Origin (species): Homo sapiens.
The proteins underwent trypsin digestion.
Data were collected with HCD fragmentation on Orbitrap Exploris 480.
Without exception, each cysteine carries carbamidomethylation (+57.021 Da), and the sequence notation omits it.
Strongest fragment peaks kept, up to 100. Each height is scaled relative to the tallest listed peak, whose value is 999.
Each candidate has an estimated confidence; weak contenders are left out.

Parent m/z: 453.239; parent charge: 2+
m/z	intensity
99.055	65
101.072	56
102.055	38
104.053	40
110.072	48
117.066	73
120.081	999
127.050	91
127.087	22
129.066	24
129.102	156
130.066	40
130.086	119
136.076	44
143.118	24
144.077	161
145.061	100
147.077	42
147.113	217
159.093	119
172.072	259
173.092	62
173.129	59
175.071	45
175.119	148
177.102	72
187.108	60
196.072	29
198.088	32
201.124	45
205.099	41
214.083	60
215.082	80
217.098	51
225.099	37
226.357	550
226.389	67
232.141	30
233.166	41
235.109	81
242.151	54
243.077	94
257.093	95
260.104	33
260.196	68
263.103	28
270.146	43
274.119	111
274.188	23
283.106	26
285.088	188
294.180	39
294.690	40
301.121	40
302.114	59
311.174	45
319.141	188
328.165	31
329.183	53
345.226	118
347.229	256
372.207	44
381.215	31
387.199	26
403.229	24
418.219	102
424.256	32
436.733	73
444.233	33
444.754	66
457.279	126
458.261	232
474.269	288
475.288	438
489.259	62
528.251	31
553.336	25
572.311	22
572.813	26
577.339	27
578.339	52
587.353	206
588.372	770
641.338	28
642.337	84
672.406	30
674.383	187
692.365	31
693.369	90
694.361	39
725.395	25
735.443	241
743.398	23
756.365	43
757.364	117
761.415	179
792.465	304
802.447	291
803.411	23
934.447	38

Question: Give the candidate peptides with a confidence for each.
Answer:
1. GSSSLEAVR (0.99)

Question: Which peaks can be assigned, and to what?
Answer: 102.055: imm(E), 117.066: a2, 127.050: b2-H2O, 145.061: b2, 175.119: y1, 214.083: b3-H2O, 274.188: y2, 294.180: y5 2+, 329.183: y6-NH3 2+, 345.226: y3, 372.207: y7-H2O 2+, 381.215: y7 2+, 444.233: p-H2O 2+, 474.269: y4, 587.353: y5, 674.383: y6, 743.398: y7-H2O, 761.415: y7

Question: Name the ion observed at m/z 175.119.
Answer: The peak at m/z 175.119 is the ion y1, which here means the last residue (R), charge 1+.

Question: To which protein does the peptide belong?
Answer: Isoform 5 of Tropomyosin alpha-1 chain (TPM1, P09493-5), residues 3 to 11.

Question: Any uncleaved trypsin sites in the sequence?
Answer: No missed sites.

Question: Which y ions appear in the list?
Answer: y1, y2, y3, y4, y5, y6 and y7.